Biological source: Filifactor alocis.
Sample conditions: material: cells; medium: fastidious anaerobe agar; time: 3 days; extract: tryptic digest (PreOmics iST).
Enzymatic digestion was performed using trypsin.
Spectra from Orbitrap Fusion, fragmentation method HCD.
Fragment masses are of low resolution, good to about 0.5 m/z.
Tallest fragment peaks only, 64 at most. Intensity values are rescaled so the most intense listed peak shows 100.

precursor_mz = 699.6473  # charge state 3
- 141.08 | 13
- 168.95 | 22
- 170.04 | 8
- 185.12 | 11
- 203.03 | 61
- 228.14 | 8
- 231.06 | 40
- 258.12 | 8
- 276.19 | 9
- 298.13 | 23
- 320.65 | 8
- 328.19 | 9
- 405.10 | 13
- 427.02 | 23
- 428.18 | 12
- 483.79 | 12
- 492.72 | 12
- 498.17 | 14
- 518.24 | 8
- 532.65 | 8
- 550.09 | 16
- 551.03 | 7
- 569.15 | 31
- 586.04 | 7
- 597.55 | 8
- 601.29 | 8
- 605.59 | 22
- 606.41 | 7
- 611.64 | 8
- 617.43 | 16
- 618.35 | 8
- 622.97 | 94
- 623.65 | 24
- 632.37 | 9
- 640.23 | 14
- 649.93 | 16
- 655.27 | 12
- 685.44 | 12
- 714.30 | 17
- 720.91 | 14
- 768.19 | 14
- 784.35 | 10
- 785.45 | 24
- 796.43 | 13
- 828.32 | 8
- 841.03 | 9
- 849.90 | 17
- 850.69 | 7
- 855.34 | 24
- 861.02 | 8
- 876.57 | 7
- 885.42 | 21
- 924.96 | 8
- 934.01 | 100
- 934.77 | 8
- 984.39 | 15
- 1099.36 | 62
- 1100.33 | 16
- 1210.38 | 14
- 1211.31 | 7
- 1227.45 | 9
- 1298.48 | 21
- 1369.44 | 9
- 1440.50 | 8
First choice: TEPAEEAAAQDEAEHIEEK, secure, 99%
Molecular formula: C86H133N23O38 | Calculated mass: 2095.9182 Da | Backbone bonds with an ion: 16 of 18 | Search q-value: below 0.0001 | Protein: PRC-barrel domain-containing protein (HMPREF0389_00412, D6GS56) | Protein positions: 301-319 | Protein's organism: Filifactor alocis | Observed mass: 2095.920 Da
Ions assigned:
y17^2+ 934.01
y17^3+ 622.97
y9 1099.36
a2 203.03
b2 231.06
y14^2+ 785.45
y7 855.34
y11 1298.48
y16^2+ 885.42
y15^2+ 849.90
y9 isotope 1100.33
y11^2+ 649.93
y9^2+ 550.09
y8 984.39
y13^2+ 720.91
y3 405.10
y12^2+ 685.44
y5 655.27
y8^2+ 492.72
y6 784.35
y2 276.19
y12 1369.44
y10 1227.45
y5^2+ or b3 328.19
y15-H2O^2+ 841.03
y17-H2O^2+ 924.96
y13 1440.50
y4 518.24
y2-H2O 258.12
y16-H2O^2+ 876.57